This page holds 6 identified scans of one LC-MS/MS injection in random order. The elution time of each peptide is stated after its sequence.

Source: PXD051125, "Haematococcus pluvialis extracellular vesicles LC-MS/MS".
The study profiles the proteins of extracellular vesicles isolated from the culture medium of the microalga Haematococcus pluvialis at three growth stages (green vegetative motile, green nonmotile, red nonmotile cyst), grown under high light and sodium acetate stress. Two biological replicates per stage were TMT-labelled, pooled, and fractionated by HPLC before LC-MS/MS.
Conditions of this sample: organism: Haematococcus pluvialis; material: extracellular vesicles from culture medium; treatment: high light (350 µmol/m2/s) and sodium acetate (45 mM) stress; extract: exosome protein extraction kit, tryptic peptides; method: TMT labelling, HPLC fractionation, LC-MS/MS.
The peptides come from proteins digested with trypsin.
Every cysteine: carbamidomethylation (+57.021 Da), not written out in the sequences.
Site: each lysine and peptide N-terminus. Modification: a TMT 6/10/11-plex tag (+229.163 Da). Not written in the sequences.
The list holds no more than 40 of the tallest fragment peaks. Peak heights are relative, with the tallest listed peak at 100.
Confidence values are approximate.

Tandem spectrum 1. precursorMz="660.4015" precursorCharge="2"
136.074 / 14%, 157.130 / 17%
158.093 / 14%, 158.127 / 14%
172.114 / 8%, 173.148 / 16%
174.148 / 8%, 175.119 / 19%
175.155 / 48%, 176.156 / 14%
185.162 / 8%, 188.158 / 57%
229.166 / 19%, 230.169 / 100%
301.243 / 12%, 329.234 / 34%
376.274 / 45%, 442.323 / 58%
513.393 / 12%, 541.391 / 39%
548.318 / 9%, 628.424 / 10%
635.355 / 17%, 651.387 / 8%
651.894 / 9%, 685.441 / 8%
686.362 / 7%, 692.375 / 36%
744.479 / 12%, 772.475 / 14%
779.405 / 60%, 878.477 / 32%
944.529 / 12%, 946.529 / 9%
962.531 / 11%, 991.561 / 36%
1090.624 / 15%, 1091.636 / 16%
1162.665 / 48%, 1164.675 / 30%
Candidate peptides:
* VLVSGSGDK | high
Ion assignments: 376.274: y1, 548.318: y3, 635.355: y4, 692.375: y5, 779.405: y6, 878.477: y7, 991.561: y8, 329.234: b1, 442.323: b2, 541.391: b3, 628.424: b4, 685.441: b5, 772.475: b6, 944.529: b8, 301.243: a1, 513.393: a3, 744.479: a6, 651.387: precursor-H2O++, 651.894: precursor-NH3++, 230.169: whole tag
Elution time: 25.5 minutes

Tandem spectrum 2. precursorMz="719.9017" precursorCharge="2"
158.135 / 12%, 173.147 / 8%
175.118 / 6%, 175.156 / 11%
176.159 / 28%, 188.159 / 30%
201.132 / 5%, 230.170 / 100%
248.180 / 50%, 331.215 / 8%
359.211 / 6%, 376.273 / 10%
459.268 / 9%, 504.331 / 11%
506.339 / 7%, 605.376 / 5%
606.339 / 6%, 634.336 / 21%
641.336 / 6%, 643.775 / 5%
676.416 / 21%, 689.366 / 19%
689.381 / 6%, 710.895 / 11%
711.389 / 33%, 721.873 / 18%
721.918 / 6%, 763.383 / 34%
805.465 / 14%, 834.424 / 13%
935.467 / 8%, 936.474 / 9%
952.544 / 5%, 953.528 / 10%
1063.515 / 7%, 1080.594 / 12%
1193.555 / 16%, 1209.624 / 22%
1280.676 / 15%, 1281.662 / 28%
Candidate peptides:
* EQFEATQK | high
Ion assignments: 376.273: y1, 504.331: y2, 605.376: y3, 676.416: y4, 805.465: y5, 952.544: y6, 1080.594: y7, 359.211: b1, 634.336: b3, 763.383: b4, 834.424: b5, 935.467: b6, 1063.515: b7, 331.215: a1, 459.268: a2, 606.339: a3, 710.895: precursor-H2O++, 711.389: precursor-NH3++, 230.170: whole tag, 936.474: b6 isotope
Elution time: 20.6 minutes

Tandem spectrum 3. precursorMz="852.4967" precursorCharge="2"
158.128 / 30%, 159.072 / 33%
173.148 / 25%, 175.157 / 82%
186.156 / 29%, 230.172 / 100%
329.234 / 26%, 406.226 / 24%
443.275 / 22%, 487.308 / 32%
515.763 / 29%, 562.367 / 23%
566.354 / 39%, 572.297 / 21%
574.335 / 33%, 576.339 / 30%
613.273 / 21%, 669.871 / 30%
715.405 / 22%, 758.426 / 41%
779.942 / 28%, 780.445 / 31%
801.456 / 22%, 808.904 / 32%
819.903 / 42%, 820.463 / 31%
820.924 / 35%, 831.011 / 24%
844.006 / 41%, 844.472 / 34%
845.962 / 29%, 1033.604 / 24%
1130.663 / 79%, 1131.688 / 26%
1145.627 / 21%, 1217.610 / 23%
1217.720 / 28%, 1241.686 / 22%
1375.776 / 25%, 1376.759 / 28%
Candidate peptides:
* VSASPSAEALVSK | high
Ion assignments: 562.367: y3, 1033.604: y8, 1130.663: y9, 1375.776: y12, 329.234: b1, 487.308: b3, 574.335: b4, 758.426: b6, 1241.686: b11
Elution time: 32.5 minutes

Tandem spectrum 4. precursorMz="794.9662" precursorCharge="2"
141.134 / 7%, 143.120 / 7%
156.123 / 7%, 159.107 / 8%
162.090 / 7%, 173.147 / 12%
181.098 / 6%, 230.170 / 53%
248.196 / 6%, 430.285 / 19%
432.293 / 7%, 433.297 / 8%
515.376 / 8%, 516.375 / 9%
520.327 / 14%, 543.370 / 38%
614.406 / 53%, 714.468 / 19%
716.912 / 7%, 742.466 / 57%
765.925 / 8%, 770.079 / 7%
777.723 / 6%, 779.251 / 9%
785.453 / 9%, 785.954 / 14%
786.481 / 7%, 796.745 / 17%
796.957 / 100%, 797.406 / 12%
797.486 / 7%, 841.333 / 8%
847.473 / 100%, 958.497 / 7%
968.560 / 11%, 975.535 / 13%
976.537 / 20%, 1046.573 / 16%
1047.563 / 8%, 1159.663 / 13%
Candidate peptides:
* SLLAQPETSGK | high
Ion assignments: 433.297: y2, 520.327: y3, 847.473: y6, 975.535: y7, 1046.573: y8, 1159.663: y9, 430.285: b2, 543.370: b3, 614.406: b4, 742.466: b5, 968.560: b7, 958.497: y7-NH3, 515.376: a3, 714.468: a5, 785.954: precursor-H2O++, 230.170: whole tag
Elution time: 29.0 minutes

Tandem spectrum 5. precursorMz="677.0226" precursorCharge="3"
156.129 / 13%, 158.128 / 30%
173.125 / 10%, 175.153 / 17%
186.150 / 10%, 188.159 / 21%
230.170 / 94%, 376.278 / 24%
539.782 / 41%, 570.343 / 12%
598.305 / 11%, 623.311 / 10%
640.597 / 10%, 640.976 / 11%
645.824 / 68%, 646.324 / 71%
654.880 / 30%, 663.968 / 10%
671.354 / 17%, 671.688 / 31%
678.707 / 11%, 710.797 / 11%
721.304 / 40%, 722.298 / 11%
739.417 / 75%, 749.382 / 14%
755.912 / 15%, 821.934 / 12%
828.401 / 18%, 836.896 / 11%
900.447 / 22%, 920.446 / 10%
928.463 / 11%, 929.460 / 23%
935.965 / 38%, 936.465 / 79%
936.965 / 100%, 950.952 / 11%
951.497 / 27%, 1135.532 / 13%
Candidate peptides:
* CESDKPDSFEK | high
Ion assignments: 376.278: y1, 739.417: y4, 951.497: y6, 654.880: y7++, 755.912: y9++, 721.304: b4, 539.782: b5++, 645.824: b7++, 671.354: precursor-NH3+++, 570.343: internal-DKP, 230.170: whole tag, 646.324: b7++ isotope, 671.688: precursor-NH3+++ isotope
Elution time: 22.1 minutes

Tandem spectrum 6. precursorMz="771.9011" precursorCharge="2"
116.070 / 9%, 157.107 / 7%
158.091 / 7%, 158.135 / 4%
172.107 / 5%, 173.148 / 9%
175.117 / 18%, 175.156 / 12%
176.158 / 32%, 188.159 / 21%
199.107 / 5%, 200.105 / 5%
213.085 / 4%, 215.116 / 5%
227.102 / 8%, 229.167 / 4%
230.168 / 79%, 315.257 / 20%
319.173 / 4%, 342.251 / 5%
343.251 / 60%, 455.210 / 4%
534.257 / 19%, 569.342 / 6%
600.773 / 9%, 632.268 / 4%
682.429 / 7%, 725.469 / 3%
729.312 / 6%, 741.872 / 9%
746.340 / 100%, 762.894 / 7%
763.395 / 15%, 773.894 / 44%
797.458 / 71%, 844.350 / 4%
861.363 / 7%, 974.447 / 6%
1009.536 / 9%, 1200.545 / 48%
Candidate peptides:
* IPEIDPDNTSGR | high
Ion assignments: 175.117: y1, 319.173: y3, 534.257: y5, 746.340: y7, 861.363: y8, 974.447: y9, 1200.545: y11, 600.773: y11++, 343.251: b1, 569.342: b3, 682.429: b4, 797.458: b5, 1009.536: b7, 157.107: y1-H2O, 158.091: y1-NH3, 215.116: y2-NH3, 632.268: y6-NH3, 729.312: y7-NH3, 844.350: y8-NH3, 315.257: a1, 762.894: precursor-H2O++, 763.395: precursor-NH3++, 199.107: internal-PE-CO, 213.085: internal-DP, 227.102: internal-PE, 455.210: internal-PEID, 230.168: whole tag
Elution time: 31.4 minutes